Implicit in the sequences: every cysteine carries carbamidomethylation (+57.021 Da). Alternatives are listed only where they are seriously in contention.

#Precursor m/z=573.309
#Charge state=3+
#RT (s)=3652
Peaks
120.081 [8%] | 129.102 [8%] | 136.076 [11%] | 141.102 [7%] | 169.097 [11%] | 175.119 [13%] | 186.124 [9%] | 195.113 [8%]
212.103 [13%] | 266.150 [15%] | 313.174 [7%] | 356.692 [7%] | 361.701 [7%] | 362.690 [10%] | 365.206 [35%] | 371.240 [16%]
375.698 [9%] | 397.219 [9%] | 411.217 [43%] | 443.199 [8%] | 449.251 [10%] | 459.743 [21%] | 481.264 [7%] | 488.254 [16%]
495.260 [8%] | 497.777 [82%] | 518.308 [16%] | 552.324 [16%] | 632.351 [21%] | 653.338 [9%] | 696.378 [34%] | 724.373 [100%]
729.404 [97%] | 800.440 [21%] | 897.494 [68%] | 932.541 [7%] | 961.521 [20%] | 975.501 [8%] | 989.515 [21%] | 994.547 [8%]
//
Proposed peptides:
  GDNRPLAPPAPNFPVR - 99%
Mods: none
Theoretical neutral mass: 1716.9060 Da
Explained intensity: 88%
Bond coverage: 10 of 15
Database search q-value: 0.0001
From protein: ABC transporter permease (F7D13_12925, A0ABX6EKK2)
Stretches of unproven order: G1-R4, P5-L6, P14-V15
Matched peaks: 120.08 (imm F), 141.10 (int AP-CO), 169.10 (int AP), 175.12 (y1), 186.12 (y3 2+), 195.11 (int PP), 212.10 (int PN), 266.15 (int APP), 356.69 (y6-NH3 2+), 362.69 (b7 2+), 365.21 (y6 2+), 371.24 (y3), 411.22 (b8 2+), 443.20 (b4), 449.25 (y8 2+), 459.74 (b9 2+), 495.26 (b10 2+), 497.78 (y9 2+), 518.31 (y4), 632.35 (y5), 653.34 (b6), 696.38 (a7), 724.37 (b7), 729.40 (y6), 800.44 (y7), 897.49 (y8), 961.52 (a10), 989.52 (b10), 994.55 (y9)

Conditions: In terms of species, the sample is from Methylocystis hydrogenophila. Experimental condition: strain: SC2; material: cells. Proteins were proteolysed with trypsin. Run on Q Exactive.